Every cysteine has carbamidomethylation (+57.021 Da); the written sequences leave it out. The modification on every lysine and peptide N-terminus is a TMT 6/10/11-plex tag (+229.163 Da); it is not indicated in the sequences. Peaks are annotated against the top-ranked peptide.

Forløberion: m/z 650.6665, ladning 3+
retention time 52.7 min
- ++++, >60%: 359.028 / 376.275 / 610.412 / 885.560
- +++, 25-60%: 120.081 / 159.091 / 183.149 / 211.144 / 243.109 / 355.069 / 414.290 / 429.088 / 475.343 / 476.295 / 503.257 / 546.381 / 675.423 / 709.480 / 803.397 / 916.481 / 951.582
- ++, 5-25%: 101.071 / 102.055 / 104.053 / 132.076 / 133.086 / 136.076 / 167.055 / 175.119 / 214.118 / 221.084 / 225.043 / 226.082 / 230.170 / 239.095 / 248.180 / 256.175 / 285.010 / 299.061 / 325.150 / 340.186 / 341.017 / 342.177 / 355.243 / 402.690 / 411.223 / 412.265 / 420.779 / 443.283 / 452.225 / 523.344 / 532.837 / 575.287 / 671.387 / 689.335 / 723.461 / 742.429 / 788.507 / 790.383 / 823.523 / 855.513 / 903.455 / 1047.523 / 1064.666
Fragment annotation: 175.119: y1+; 503.257: y5+; 689.335: y6+; 790.383: y7+; 575.287: b3+; 803.397: b5+; 916.481: b6+; 1047.523: b7+; 102.055: imm E; 104.053: imm M; 159.091: imm W; 230.170: tag ion
Best hit: ESELDLMLTWPSGSR
ID confidence: 99%
Mods: only the fixed ones; Calculated mass: 1948.9767 Da; Mass error: +0.5 ppm; Explained intensity: 18%; Bonds covered: 8 of 14; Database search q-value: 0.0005; Measured neutral mass: 1948.978 Da; Residues the ladder does not order: E1-E3, L4-D5, P11-S14

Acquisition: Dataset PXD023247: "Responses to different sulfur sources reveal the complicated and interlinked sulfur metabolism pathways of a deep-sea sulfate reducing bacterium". Origin (species): Oceanidesulfovibrio marinus. Conditions of this sample: run type: fraction series; strain: CS1; material: cells. The digesting enzyme was trypsin. For these measurements the instrument was Q Exactive Plus and fragmentation was done by HCD.